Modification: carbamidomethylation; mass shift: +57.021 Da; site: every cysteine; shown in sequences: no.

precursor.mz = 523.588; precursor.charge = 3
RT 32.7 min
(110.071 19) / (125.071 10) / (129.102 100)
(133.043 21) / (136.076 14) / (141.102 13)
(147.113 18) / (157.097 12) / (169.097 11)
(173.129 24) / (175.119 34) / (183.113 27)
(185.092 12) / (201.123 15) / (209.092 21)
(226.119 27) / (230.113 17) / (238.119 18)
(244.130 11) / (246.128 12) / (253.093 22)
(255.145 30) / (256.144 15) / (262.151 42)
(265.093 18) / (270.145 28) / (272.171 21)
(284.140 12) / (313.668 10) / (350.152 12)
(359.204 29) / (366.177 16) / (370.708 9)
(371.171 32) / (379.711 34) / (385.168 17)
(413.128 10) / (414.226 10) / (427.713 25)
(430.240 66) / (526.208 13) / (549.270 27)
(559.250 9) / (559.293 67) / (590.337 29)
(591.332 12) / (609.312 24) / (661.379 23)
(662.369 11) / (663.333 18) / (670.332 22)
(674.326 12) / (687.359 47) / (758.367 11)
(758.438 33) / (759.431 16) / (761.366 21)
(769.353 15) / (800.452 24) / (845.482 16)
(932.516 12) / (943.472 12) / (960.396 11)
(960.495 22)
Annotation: 175.119 [y1] | 272.171 [y2] | 359.204 [y3] | 430.240 [y4] | 244.130 [b2] | 385.168 [b6++] | 255.145 [y2-NH3] | 226.119 [b2-H2O] | 366.177 [internal LDH] | 526.208 [internal LDHC] | 110.071 [H immonium] | 133.043 [C(cam) immonium]
Top candidate: DKLDHCLQEASPR [high]
Modified residues: only the fixed ones
Chemical formula: C64H105N21O23S
Precursor neutral mass: 1567.742 Da

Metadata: The sample was obtained from Homo sapiens. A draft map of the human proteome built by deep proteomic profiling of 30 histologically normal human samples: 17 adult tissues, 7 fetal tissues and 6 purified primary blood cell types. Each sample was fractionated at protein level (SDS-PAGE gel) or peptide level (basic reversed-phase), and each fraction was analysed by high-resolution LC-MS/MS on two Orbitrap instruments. For digestion, trypsin was used. These are HCD spectra.